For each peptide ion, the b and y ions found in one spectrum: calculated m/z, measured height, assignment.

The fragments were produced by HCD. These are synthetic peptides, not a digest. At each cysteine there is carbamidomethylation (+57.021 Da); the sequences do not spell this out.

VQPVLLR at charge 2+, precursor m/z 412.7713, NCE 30
175.119 9 y1
228.134 20 b2
288.203 2 y2
299.208 16 y5^2
401.287 8 y3
500.355 7 y4
537.340 2 b5
597.408 100 y5

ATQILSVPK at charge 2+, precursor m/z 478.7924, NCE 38
147.113 10 y1
173.092 10 b2
244.166 100 y2
301.151 4 b3
343.234 7 y3
414.235 1 b4
430.266 11 y4
543.350 16 y5
656.434 11 y6
784.493 3 y7

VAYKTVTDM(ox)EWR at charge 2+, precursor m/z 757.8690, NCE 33
171.113 21 b2
175.119 27 y1
334.176 15 b3
361.198 32 y2
563.319 14 b5
591.285 28 y9^2
637.276 14 y4
672.816 14 y10^2
708.335 5 y11^2
853.351 34 y6
952.419 36 y7
1053.467 100 y8
1181.562 16 y9
1344.625 6 y10

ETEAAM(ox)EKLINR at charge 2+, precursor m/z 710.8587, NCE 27
175.119 30 y1
231.098 32 b2
289.162 56 y2
360.140 29 b3
402.246 55 y3
431.177 19 b4
460.255 14 y7^2
495.774 36 y8^2
502.214 14 b5
515.330 76 y4
531.292 100 y9^2
595.814 83 y10^2
643.425 59 y5
646.337 52 y11^2
649.250 10 b6
772.468 58 y6
778.292 9 b7
919.503 48 y7
990.540 59 y8
1019.471 15 b9
1061.577 32 y9
1132.555 11 b10
1190.620 20 y10
1246.598 7 b11

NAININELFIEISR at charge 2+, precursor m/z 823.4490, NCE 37
175.119 27 y1
186.087 100 b2
262.151 21 y2
299.171 73 b3
375.235 29 y3
413.214 20 b4
504.278 27 y4
526.298 8 b5
617.362 31 y5
764.430 45 y6
769.384 2 b7
877.514 50 y7
1006.557 30 y8
1120.600 97 y9
1233.684 38 y10
1347.727 79 y11
1460.811 11 y12
1471.779 2 b13